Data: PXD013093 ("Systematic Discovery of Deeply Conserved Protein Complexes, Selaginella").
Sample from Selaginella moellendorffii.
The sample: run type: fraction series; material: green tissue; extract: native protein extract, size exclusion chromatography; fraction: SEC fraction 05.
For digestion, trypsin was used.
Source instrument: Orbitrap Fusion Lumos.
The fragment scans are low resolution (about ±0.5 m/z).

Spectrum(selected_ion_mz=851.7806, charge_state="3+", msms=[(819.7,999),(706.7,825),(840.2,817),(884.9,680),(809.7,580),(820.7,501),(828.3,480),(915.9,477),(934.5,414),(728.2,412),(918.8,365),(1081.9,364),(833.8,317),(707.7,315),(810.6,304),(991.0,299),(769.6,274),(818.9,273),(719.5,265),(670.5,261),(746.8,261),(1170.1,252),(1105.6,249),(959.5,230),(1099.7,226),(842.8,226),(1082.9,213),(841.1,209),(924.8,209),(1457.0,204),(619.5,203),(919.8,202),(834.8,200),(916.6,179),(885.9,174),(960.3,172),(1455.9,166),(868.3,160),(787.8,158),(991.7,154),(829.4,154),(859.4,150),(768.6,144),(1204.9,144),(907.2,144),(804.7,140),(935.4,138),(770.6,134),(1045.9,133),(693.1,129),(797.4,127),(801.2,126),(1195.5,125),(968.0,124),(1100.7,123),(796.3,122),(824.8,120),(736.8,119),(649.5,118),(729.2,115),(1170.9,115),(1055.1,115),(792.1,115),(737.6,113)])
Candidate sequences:
#1 QSETQLVLYHDSAYVLSPYLVK (0.99)
Calculated monoisotopic mass: 2552.3163 Da
Precursor error: +1.5 ppm
Cleavages seen: 13 of 21
Observed mass: 2552.320 Da
Order taken from the database: Q1-S2, H10-A13, P18-K22
Peak labels: 619.5 -> y5, 670.5 -> b6-NH3, 706.7 -> y6, 707.7 -> y6 isotope, 728.2 -> b13-H2O 2+, 746.8 -> y13 2+, 768.6 -> b7-H2O, 769.6 -> b7-NH3, 770.6 -> b7-NH3 isotope, 818.9 -> b14 2+, 819.7 -> y7, 820.7 -> y7 isotope, 828.3 -> y14 2+, 868.3 -> b15 2+, 884.9 -> y15 2+, 915.9 -> b16-H2O 2+, 918.8 -> y8, 919.8 -> y8 isotope, 924.8 -> b16 2+, 934.5 -> y16 2+, 991.0 -> y17 2+, 1055.1 -> y18 2+, 1081.9 -> y9, 1082.9 -> y9 isotope, 1105.6 -> y19 2+, 1170.1 -> y20 2+, 1195.5 -> b21-H2O 2+